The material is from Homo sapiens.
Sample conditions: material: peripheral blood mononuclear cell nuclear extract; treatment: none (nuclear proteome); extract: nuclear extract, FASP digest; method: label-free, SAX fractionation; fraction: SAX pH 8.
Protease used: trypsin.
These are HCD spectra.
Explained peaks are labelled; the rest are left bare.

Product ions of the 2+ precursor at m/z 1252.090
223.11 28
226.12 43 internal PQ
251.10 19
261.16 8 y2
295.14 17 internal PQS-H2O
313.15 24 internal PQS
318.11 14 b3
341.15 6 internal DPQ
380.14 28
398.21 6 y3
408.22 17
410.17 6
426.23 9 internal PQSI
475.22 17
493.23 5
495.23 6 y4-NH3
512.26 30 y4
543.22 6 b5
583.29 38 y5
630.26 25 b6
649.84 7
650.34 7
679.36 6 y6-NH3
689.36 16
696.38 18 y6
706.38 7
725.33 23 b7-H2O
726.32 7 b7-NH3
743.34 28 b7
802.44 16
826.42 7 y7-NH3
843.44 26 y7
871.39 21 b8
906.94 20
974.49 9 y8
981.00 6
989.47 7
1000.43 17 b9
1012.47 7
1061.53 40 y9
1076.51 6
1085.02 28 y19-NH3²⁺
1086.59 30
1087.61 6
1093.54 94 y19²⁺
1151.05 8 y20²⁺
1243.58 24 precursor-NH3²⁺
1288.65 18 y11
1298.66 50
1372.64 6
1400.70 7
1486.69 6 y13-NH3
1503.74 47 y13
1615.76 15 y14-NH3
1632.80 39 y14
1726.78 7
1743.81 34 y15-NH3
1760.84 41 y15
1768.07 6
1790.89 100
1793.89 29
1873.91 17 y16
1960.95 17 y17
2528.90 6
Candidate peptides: {"MADPQSIQESQNLSMFLANHNK": 0.99}
PTMs: none | Chemical formula: C105H167N31O36S2 | Calculated monoisotopic mass: 2502.1631 Da | Bonds covered: 16 of 21 | From protein: Cytoplasmic FMR1-interacting protein 1 (CYFIP1, Q7L576) | Residues: 198-219 | Species: Homo sapiens | Observed mass: 2502.165 Da | Order not shown by the fragments: M1-A2, P4-Q5, S10-Q11, N12-L13, N21-K22